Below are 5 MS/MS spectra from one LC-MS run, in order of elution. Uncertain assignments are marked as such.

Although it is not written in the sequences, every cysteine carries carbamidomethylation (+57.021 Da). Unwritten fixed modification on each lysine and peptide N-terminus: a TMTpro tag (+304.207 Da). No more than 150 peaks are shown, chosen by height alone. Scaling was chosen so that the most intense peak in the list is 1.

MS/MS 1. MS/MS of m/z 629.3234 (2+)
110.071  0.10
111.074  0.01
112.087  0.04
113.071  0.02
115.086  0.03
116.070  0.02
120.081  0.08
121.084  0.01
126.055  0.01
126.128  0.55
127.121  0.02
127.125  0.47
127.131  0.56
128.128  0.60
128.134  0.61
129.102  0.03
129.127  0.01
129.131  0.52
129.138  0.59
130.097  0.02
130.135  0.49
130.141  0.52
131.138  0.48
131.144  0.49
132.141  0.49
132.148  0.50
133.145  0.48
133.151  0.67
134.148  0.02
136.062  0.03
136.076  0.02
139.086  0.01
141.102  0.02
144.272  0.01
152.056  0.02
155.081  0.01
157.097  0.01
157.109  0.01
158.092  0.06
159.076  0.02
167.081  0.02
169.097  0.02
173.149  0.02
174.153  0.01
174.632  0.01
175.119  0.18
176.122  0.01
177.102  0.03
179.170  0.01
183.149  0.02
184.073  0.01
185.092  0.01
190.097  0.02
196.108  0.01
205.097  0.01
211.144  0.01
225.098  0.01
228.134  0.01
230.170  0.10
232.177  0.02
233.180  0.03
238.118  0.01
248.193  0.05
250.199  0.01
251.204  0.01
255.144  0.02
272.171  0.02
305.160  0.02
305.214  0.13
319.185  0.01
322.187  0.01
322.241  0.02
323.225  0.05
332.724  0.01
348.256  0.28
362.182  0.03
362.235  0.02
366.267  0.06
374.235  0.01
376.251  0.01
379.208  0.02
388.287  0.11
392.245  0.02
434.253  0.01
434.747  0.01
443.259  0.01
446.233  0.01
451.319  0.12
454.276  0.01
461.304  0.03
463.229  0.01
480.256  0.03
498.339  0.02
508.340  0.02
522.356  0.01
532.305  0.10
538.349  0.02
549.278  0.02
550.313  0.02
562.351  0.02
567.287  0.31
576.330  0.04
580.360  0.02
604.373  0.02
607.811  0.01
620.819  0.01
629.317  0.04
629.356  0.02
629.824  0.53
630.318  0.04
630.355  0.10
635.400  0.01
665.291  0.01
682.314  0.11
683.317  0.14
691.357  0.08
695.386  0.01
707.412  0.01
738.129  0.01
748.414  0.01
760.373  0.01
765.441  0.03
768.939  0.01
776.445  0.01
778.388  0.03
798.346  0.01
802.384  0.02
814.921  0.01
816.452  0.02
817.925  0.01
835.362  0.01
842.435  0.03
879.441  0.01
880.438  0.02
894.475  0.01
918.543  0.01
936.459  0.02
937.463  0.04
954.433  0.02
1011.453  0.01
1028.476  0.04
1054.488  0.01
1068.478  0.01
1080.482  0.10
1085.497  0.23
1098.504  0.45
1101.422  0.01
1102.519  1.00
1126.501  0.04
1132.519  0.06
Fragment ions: 175.119 y1, 322.187 y2, 379.208 y3, 480.256 y4, 567.287 y5, 682.314 y6, 362.235 b1, 461.304 b2, 576.330 b3, 691.357 b4, 778.388 b5, 879.441 b6, 936.459 b7, 157.109 y1-18, 158.092 y1-17, 305.160 y2-17, 362.182 y3-17, 463.229 y4-17, 549.278 y5-18, 665.291 y6-17, 760.373 b5-18, 112.087 Imm-R-17, 120.081 Imm-F, 305.214 cleaved tag, 126.128 tag reporter, 127.121 tag reporter, 127.125 tag reporter, 127.131 tag reporter, 128.128 tag reporter, 128.134 tag reporter, 129.127 tag reporter, 129.131 tag reporter, 129.138 tag reporter, 130.135 tag reporter, 130.141 tag reporter, 131.138 tag reporter, 131.144 tag reporter, 132.141 tag reporter, 132.148 tag reporter, 133.145 tag reporter, 133.151 tag reporter, 134.148 tag reporter, 121.084 Imm-F isotope, 176.122 y1 isotope
Best candidate: GVDDSTGFR (99%)
Observed mass: 1256.632 Da

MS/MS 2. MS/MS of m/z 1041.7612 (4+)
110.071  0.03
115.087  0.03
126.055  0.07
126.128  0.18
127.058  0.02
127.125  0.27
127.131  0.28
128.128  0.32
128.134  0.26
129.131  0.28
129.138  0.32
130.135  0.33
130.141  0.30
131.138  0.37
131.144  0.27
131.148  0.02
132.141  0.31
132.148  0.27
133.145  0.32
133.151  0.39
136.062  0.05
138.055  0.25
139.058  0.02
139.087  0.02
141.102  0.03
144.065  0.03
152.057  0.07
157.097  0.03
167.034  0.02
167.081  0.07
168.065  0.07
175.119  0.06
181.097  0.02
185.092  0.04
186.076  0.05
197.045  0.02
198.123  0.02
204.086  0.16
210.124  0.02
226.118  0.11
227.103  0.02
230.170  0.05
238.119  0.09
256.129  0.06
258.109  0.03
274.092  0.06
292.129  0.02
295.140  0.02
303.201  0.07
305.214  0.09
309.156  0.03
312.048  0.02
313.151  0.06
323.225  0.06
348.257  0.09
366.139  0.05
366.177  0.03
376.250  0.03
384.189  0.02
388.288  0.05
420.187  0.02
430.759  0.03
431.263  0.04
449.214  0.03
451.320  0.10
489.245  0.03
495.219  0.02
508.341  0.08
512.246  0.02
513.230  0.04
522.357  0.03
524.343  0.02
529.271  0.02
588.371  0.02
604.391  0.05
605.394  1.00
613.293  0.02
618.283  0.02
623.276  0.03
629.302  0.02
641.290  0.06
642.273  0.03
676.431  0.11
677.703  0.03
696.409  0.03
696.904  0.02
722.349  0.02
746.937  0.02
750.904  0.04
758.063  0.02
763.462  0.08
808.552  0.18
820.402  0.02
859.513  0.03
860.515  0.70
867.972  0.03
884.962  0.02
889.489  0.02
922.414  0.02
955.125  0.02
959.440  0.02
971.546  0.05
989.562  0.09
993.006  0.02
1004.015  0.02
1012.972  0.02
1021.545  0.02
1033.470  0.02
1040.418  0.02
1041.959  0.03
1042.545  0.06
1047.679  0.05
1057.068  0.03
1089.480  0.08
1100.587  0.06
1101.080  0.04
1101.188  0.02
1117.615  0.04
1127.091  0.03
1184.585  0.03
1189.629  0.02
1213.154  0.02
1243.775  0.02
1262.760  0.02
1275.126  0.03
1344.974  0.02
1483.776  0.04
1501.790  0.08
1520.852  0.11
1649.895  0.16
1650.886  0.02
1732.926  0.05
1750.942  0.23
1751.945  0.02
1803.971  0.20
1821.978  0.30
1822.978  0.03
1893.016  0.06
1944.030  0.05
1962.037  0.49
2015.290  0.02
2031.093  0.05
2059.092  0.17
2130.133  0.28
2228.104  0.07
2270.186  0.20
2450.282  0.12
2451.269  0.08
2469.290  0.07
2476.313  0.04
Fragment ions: 451.320 y1, 508.341 y2, 605.394 y3, 303.201 y3^2, 676.431 y4, 763.462 y5, 860.515 y6, 430.759 y6^2, 989.562 y7, 1117.615 y8, 750.904 y12^2, 376.250 b1, 808.552 b2, 1047.679 b5, 524.343 b5^2, 588.371 b6^2, 1262.760 b7, 696.409 b8^2, 1520.852 b9, 1649.895 b10, 1750.942 b11, 1821.978 b12, 1893.016 b13, 2228.104 b16, 971.546 y7-18, 1100.587 y8-17, 1483.776 y12-17, 1732.926 b11-18, 1803.971 b12-18, 1962.037 b14-98, 2059.092 b15-98, 2130.133 b16-98, 1184.585 b18-98^2, 348.257 a1, 157.097 int(PS-28), 167.081 int(PS-18), 185.092 int(PS), 198.123 int(PQ-28), 226.118 int(PQ), 227.103 int(EP), 238.119 int(PSA-18), 256.129 int(PSA), 258.109 int(QE), 295.140 int(PQS-18), 313.151 int(PQS), 384.189 int(PQSA), 512.246 int(PQSAQ), 641.290 int(PQSAQE), 305.214 cleaved tag, 126.128 tag reporter, 127.125 tag reporter, 127.131 tag reporter, 128.128 tag reporter, 128.134 tag reporter, 129.131 tag reporter, 129.138 tag reporter, 130.135 tag reporter, 130.141 tag reporter, 131.138 tag reporter, 131.144 tag reporter, 131.148 tag reporter, 132.141 tag reporter, 132.148 tag reporter, 133.145 tag reporter, 133.151 tag reporter, 696.904 b8^2 isotope, 1650.886 b10 isotope, 1751.945 b11 isotope, 1822.978 b12 isotope
Best candidate: AKPAAQSEEETAAS[+79.9663]PAAS[+79.9663]PTPQSAQEPSAPGK (90%); or AKPAAQSEEETAAS[+79.9663]PAASPT[+79.9663]PQSAQEPSAPGK (5%)
Positional isomers that this scan does not fully resolve.
Observed mass: 4163.016 Da

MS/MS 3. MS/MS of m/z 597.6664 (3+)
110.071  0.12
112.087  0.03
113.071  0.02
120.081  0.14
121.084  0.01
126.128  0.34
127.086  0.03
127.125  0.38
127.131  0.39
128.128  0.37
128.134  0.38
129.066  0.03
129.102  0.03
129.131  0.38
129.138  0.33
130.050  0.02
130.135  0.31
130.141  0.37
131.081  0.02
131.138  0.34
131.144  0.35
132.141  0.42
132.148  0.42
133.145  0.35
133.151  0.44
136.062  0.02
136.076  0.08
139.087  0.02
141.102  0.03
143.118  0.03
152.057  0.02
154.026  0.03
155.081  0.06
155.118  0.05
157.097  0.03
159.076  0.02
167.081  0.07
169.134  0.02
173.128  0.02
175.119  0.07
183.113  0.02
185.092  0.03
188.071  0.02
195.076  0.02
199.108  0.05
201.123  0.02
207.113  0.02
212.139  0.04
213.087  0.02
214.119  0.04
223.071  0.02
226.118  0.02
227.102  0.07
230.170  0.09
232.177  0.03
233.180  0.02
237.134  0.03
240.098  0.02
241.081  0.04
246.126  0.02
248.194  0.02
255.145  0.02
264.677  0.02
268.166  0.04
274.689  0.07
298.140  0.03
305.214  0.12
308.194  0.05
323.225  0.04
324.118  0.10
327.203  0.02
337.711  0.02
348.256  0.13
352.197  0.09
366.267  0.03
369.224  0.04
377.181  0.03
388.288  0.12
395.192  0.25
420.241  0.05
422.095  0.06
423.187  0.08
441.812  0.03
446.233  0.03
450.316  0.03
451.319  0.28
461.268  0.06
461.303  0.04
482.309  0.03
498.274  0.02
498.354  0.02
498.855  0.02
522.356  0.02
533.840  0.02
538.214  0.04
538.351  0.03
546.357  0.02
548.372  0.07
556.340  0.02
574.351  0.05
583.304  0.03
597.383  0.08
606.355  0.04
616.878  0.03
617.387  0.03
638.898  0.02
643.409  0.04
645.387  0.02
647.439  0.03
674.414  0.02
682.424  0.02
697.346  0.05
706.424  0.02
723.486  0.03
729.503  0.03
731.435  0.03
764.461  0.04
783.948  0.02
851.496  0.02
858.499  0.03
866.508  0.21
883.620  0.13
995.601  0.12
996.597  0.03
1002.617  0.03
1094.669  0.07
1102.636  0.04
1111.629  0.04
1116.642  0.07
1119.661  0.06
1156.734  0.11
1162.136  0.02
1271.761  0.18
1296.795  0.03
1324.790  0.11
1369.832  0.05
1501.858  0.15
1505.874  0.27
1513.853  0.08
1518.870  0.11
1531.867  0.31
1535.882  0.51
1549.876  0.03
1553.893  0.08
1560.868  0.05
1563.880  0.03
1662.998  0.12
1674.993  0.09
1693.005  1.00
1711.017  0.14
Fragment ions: 175.119 y1, 369.224 y3, 482.309 y4, 682.424 y6, 866.508 y8, 1119.661 y10, 616.878 y11^2, 255.145 y2-17, 352.197 y3-17, 1102.636 y10-17, 461.268 b2-98, 574.351 b3-98, 606.355 b9-98^2, 1324.790 b10-98, 112.087 Imm-R-17, 305.214 cleaved tag, 126.128 tag reporter, 127.125 tag reporter, 127.131 tag reporter, 128.128 tag reporter, 128.134 tag reporter, 129.131 tag reporter, 129.138 tag reporter, 130.135 tag reporter, 130.141 tag reporter, 131.138 tag reporter, 131.144 tag reporter, 132.141 tag reporter, 132.148 tag reporter, 133.145 tag reporter, 133.151 tag reporter
Best candidate: S[+79.9663]SLPRPSSILPPR (55%); or SS[+79.9663]LPRPSSILPPR (35%)
Positional isomers that this scan does not fully resolve.
Observed mass: 1789.977 Da

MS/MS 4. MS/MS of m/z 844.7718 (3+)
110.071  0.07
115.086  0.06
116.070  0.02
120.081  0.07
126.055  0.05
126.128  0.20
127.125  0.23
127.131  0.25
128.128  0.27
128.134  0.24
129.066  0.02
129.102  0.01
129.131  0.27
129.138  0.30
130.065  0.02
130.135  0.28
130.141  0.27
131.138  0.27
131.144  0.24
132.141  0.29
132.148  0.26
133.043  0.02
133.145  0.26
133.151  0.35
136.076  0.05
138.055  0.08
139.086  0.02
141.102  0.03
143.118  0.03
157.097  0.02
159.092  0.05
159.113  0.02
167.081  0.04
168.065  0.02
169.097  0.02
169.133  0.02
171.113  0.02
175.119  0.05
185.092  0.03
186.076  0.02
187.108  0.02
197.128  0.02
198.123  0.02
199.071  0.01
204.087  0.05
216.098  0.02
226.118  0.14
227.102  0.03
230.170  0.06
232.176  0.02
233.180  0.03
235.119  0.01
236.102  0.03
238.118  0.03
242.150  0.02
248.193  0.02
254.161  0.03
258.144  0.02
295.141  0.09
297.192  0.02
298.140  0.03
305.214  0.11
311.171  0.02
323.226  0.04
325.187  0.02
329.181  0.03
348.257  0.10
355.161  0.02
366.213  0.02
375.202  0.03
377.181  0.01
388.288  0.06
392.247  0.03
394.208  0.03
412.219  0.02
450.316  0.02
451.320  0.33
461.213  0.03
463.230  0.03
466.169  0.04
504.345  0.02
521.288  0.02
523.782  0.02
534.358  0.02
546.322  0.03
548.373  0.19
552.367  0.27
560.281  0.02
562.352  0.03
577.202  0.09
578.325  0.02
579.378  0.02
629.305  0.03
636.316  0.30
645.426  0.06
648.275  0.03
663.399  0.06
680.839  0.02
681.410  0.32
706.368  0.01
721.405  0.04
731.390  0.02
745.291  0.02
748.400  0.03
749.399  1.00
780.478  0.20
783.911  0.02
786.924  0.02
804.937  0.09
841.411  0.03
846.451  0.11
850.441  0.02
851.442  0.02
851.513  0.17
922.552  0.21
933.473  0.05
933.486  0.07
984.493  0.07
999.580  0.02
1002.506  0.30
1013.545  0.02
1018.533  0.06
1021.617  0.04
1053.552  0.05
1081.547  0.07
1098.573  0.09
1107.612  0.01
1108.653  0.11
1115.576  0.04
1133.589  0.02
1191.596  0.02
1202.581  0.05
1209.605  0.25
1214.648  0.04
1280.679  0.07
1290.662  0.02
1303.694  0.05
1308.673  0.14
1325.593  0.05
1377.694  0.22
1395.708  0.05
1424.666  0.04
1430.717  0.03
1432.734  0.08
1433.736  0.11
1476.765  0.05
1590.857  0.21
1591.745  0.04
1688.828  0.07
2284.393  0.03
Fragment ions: 451.320 y1, 552.367 y2, 681.410 y3, 780.478 y4, 851.513 y5, 922.552 y6, 1021.617 y7, 1108.653 y8, 392.247 b1, 521.288 b2, 636.316 b3, 749.399 b4, 846.451 b5, 933.486 b6, 1325.593 b9, 1424.666 b10, 534.358 y2-18, 663.399 y3-18, 546.322 y8-17^2, 731.390 b4-18, 1002.506 b7-98, 721.405 a4, 143.118 int(VA-28), 157.097 int(PS-28), 159.113 int(VS-28), 167.081 int(PS-18), 169.097 int(VS-18), 171.113 int(VA), 185.092 int(PS), 187.108 int(VS), 198.123 int(PQ-28), 226.118 int(PQ), 242.150 int(VAA), 258.144 int(SVA), 325.187 int(PQV), 329.181 int(SVAA), 412.219 int(PQVS), 577.202 int(PSS[+79.9663]PQ), 305.214 cleaved tag, 126.128 tag reporter, 127.125 tag reporter, 127.131 tag reporter, 128.128 tag reporter, 128.134 tag reporter, 129.131 tag reporter, 129.138 tag reporter, 130.135 tag reporter, 130.141 tag reporter, 131.138 tag reporter, 131.144 tag reporter, 132.141 tag reporter, 132.148 tag reporter, 133.145 tag reporter, 133.151 tag reporter
Best candidate: SEDLPSS[+79.9663]PQVSVAAVETK (98%)
Observed mass: 2531.294 Da

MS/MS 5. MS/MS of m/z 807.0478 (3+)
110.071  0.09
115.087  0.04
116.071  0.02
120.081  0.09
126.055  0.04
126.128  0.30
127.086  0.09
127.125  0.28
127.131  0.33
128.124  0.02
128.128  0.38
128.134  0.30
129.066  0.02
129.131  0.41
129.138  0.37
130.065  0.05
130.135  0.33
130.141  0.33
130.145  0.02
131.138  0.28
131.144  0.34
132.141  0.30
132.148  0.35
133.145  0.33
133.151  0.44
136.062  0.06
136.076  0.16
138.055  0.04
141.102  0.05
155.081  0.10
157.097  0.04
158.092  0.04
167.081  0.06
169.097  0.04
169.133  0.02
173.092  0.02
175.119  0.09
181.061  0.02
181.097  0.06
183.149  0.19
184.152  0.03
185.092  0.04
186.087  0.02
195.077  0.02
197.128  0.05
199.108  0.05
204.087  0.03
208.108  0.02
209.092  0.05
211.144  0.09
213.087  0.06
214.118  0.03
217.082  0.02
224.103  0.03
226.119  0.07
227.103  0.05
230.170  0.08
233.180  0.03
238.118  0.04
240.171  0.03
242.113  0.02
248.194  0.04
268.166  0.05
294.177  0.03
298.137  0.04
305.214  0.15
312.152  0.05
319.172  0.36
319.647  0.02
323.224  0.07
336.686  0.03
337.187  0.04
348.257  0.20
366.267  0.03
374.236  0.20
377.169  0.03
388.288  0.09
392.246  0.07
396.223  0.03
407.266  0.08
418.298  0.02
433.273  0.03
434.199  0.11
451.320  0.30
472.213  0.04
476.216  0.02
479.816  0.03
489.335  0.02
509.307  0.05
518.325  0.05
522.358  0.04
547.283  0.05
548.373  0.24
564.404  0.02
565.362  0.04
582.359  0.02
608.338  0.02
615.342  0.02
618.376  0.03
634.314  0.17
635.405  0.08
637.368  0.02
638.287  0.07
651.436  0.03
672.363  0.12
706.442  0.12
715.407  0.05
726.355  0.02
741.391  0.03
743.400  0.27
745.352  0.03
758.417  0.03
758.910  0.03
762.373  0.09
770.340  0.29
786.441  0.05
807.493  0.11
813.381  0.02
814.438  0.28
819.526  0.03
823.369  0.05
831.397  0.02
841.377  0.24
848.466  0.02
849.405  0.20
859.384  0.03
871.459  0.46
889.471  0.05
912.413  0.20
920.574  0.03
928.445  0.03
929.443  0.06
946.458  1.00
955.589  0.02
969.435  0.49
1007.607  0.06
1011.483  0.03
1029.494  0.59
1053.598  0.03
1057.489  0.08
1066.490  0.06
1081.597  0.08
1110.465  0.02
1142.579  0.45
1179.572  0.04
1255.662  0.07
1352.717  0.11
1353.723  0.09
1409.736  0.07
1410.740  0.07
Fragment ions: 175.119 y1, 319.172 y3, 434.199 y4, 547.283 y5, 634.314 y6, 762.373 y7, 849.405 y8, 946.458 y9, 472.213 b1, 770.340 b5, 841.377 b6, 912.413 b7, 969.435 b8, 1066.490 b9, 1179.572 b10, 158.092 y1-17, 209.092 y4-17^2, 745.352 y7-17, 831.397 y8-18, 928.445 y9-18, 1029.494 y10-98, 1142.579 y11-98, 1255.662 y12-98, 1352.717 y13-98, 1409.736 y14-98, 638.287 b3-18, 615.342 b4-98, 672.363 b5-98, 743.400 b6-98, 823.369 b6-18, 814.438 b7-98, 871.459 b8-98, 1081.597 b10-98, 813.381 a6, 127.086 int(GP-28), 129.066 int(GA), 155.081 int(GP), 157.097 int(PS-28), 167.081 int(PS-18), 183.149 int(PL-28), 185.092 int(PS), 186.087 int(GGA), 211.144 int(PL), 224.103 int(PSG-18), 226.119 int(AGP), 242.113 int(PSG), 268.166 int(GPL), 305.214 cleaved tag, 126.128 tag reporter, 127.125 tag reporter, 127.131 tag reporter, 128.124 tag reporter, 128.128 tag reporter, 128.134 tag reporter, 129.131 tag reporter, 129.138 tag reporter, 130.135 tag reporter, 130.141 tag reporter, 130.145 tag reporter, 131.138 tag reporter, 131.144 tag reporter, 132.141 tag reporter, 132.148 tag reporter, 133.145 tag reporter, 133.151 tag reporter, 184.152 int(PL-28) isotope, 1353.723 y13-98 isotope, 1410.740 y14-98 isotope
Best candidate: S[+79.9663]PSGGAAGPLLT[+79.9663]PSQSLDGSR (90%); or SPS[+79.9663]GGAAGPLLT[+79.9663]PSQSLDGSR (10%)
Positional isomers that this scan does not fully resolve.
Observed mass: 2418.122 Da

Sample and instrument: Sample source (organism): Rattus norvegicus. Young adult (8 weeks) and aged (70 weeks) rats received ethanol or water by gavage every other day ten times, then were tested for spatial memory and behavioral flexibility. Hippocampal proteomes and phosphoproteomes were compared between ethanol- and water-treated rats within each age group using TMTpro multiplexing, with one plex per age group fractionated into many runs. Experimental condition: material: hippocampus; time: aged (70 weeks old at start); extract: phosphopeptide enrichment; tmt mix: ethanol gavage and water gavage rats; fraction: 5. Digestion protease: trypsin. Mass spectrometer used: Q Exactive HF.